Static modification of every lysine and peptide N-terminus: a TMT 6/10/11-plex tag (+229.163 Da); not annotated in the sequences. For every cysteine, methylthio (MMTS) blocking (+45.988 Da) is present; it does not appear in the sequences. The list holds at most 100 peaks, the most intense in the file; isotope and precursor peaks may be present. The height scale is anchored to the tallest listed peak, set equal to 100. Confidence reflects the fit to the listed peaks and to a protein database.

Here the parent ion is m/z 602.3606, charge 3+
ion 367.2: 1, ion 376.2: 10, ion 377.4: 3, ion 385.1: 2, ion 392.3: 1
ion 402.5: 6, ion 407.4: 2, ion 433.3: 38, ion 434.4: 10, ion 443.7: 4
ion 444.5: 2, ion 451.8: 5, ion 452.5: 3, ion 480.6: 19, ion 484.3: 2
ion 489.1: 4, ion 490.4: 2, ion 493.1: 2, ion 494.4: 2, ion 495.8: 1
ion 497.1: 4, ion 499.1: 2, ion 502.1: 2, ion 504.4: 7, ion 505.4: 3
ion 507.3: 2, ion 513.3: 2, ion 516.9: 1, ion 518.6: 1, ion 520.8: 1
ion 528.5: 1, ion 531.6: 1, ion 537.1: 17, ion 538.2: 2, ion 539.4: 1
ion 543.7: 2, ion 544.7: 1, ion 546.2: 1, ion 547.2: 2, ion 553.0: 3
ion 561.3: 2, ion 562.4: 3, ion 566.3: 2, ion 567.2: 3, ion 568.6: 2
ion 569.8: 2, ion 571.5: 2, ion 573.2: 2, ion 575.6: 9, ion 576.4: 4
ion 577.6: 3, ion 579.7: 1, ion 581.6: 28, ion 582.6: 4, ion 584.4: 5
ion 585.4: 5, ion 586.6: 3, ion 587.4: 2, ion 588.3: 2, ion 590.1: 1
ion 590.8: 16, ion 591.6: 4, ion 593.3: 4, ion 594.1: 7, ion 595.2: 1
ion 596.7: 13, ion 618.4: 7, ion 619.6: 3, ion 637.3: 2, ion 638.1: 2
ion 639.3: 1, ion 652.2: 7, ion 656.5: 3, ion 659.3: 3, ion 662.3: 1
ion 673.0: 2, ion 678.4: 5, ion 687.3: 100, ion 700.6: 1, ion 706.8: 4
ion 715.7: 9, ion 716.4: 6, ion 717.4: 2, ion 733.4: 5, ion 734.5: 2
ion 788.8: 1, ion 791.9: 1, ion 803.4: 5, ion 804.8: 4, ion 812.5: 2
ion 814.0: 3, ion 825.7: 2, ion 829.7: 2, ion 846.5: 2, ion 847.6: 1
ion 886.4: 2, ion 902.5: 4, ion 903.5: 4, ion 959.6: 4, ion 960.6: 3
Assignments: 376.2: y1, 377.4: y1 isotope, 433.3: y2, 434.4: y2 isotope, 480.6: b7^2, 504.4: y3, 505.4: y3 isotope, 537.1: b8^2, 575.6: y9^2, 596.7: p-H2O^3, 618.4: y4, 619.6: y4 isotope, 656.5: b4, 687.3: b11^2, 715.7: b12^2, 716.4: y5-NH3, 717.4: y5-NH3 isotope, 733.4: y5, 734.5: y5 isotope, 803.4: b5, 846.5: y6, 847.6: y6 isotope, 902.5: b6, 903.5: y7, 959.6: b7
Call: VTLLM(ox)VGLDNAGK
Match confidence: near certain, 99%
Molecular formula: C74[13C]8H143N17[15N]2O23S
Monoisotopic mass: 1804.0534 Da
Error: +3.6 ppm
Matched intensity: 56%
Source protein: ADP-ribosylation factor-like protein 13B (ARL13B, Q3SXY8)
Protein positions: 22-34

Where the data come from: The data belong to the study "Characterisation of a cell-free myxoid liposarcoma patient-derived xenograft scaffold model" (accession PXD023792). The sample comes from Homo sapiens. Recorded for this sample: material: decellularised tumour scaffold; clinical group: myxoid liposarcoma. The sample was digested using trypsin. How were the spectra acquired? On Orbitrap Fusion, using CID. Fragment tolerance: 0.5 m/z.